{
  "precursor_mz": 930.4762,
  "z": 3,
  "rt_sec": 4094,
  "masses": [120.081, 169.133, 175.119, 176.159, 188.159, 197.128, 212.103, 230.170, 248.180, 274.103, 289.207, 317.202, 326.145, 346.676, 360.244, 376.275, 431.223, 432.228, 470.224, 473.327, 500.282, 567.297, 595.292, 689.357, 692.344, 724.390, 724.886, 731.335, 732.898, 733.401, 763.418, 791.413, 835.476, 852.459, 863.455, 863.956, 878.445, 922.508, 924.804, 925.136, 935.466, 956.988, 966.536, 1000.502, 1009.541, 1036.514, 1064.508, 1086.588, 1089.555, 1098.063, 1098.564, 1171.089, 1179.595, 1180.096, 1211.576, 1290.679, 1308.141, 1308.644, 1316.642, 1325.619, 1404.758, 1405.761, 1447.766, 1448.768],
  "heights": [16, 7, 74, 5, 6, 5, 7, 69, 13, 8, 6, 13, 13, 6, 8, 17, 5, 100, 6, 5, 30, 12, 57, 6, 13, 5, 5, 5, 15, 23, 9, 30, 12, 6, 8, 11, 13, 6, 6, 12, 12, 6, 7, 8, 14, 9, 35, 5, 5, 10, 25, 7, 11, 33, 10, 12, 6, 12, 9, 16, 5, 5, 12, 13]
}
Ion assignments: 175.119 -> y1; 500.282 -> y4; 732.898 -> y14++; 863.455 -> y16++; 1098.063 -> y21++; 1179.595 -> y22++; 317.202 -> b1; 432.228 -> b2; 595.292 -> b3; 692.344 -> b4; 791.413 -> b5; 878.445 -> b6; 935.466 -> b7; 1064.508 -> b8; 1211.576 -> b9; 1325.619 -> b10; 1308.141 -> b23++; 835.476 -> y7-NH3; 922.508 -> y8-NH3; 1009.541 -> y9-NH3; 1447.766 -> y14-NH3; 724.390 -> y14-NH3++; 1089.555 -> y21-NH3++; 1171.089 -> y22-NH3++; 289.207 -> a1; 567.297 -> a3; 763.418 -> a5; 1036.514 -> a8; 924.804 -> precursor-NH3+++; 169.133 -> int(PV-CO); 197.128 -> int(PV); 212.103 -> int(NP); 274.103 -> int(SGE); 326.145 -> int(NPGG); 470.224 -> int(PVSGE); 120.081 -> Imm-F; 230.170 -> tag ion; 724.886 -> y14-NH3++ isotope; 733.401 -> y14++ isotope; 863.956 -> y16++ isotope; 925.136 -> precursor-NH3+++ isotope; 1098.564 -> y21++ isotope; 1308.644 -> b23++ isotope; 1448.768 -> y14-NH3 isotope
Best match: [+229.1629]-SDYPVSGEFNPGGNISSPVRPLDR (almost certain)
PTMs: a TMT 6/10/11-plex tag on the N-terminus | Formula: C119[13C]4H190N33[15N]O40 | Calculated mass: 2788.3983 Da | Precursor error: +3.0 ppm | Matched intensity: 82% | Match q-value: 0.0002 | Neutral mass: 2788.407 Da

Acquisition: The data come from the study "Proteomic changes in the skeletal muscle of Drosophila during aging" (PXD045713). Sample organism: Drosophila melanogaster. Experimental condition: run type: fraction series; strain: w1118; material: thorax (skeletal muscle), male; mixed conditions: age 1 week and 8 weeks; fraction: 11. The peptides come from proteins digested with trypsin. MS/MS on Orbitrap Fusion, fragmentation by HCD.